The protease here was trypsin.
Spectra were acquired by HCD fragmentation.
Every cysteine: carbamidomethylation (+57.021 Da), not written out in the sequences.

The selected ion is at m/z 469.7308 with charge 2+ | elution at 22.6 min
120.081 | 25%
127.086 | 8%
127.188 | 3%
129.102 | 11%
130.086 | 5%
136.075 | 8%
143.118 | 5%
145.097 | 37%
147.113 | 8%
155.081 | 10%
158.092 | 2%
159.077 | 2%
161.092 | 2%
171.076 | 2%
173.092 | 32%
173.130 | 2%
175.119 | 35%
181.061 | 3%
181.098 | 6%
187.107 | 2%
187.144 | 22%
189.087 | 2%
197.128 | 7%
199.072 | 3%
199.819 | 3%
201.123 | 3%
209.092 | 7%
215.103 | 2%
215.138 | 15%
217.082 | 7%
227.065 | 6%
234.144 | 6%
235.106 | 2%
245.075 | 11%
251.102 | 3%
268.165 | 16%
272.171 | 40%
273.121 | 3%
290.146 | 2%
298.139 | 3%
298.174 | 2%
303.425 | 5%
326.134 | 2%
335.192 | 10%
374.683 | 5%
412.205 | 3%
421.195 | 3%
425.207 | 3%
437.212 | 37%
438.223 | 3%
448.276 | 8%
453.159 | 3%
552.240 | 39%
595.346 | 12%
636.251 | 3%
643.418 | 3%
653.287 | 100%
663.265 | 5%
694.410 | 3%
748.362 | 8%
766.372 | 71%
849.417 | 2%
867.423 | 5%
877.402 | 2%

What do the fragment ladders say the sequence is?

Precursor m/z = 469.7308, charge = 2+, neutral mass = 937.447 Da.

Here is the y series, read from the C-terminus and starting from water plus a proton (19.018):
y1 175.119: +156.101 = R
y2 290.146: +115.027 = D
y3 437.212: +147.066 = F
y4 552.240: +115.028 = D
y5 653.287: +101.047 = T
y6 766.372: +113.085 = L/I
y7 867.423: +101.051 = T
What remains between the final y ion and the whole peptide (MH+)? 71.03 = A

So the match is ATLTDFDR, and its mass works out to 937.451 Da. The masses do not tell L from I, so that choice is not read from the ladders.

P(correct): 99%
Identified fragments: y1 at 175.119; y2 at 290.146; y3 at 437.212; y4 at 552.240; y5 at 653.287; y6 at 766.372; y7 at 867.423; b2 at 173.092; y1-NH3 at 158.092; y2-NH3 at 273.121; y6-H2O at 748.362; y6-H2O^2 at 374.683; y7-H2O at 849.417; y7-H2O^2 at 425.207; b2-H2O at 155.081; b3-H2O at 268.165; a2 at 145.097; internal-TL-CO at 187.144; internal-TD-CO at 189.087; internal-TL-H2O at 197.128; internal-TD-H2O at 199.072; internal-TL at 215.138; internal-TD at 217.082; Imm-F at 120.081
Another precursor seems to contribute: EDVFITSK/2 at m/z 469.75, with y1 at 147.113; y2 at 234.144; b2 at 245.075; y3 at 335.192; y4 at 448.276; y5 at 595.346; y6 at 694.410